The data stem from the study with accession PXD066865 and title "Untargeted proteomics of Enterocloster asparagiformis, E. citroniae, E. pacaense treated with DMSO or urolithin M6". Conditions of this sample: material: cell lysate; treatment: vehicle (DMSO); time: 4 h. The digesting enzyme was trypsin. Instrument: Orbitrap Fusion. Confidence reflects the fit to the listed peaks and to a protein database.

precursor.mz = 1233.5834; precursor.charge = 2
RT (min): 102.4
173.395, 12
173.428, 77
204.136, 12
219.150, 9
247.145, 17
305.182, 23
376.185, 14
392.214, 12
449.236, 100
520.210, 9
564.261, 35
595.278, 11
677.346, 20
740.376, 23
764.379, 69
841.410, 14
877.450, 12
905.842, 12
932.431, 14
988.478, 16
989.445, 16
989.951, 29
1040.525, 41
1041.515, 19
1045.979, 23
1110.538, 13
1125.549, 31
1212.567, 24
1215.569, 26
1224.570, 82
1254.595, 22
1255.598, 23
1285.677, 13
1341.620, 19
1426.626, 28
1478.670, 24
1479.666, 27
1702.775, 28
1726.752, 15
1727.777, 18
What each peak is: {"204.136": "y2", "305.182": "y3", "392.214": "y4", "449.236": "y5", "564.261": "y6", "677.346": "y7", "764.379": "y8", "877.450": "y9", "1040.525": "y10", "1212.567": "y12", "1341.620": "y13", "1478.670": "y14", "932.431": "y17 2+", "989.445": "y19 2+", "1045.979": "y20 2+", "247.145": "b2", "376.185": "b3", "740.376": "b7", "841.410": "b8", "988.478": "b9", "1125.549": "b10", "1254.595": "b11", "1426.626": "b13", "1702.775": "b15", "219.150": "a2", "1224.570": "precursor-H2O 2+", "989.951": "y19 2+ M+1", "1255.598": "b11 M+1", "1479.666": "y14 M+1"}
Suggested sequence: VFELGGHTFHEGDYISLDGSTGK, very strong
Precursor error: +0.9 ppm; Cleavages seen: 18 of 22; Protein match: Pyruvate, phosphate dikinase (ppdK, A0ABV1DDD0); Organism: Enterocloster hominis; Observed mass: 2465.152 Da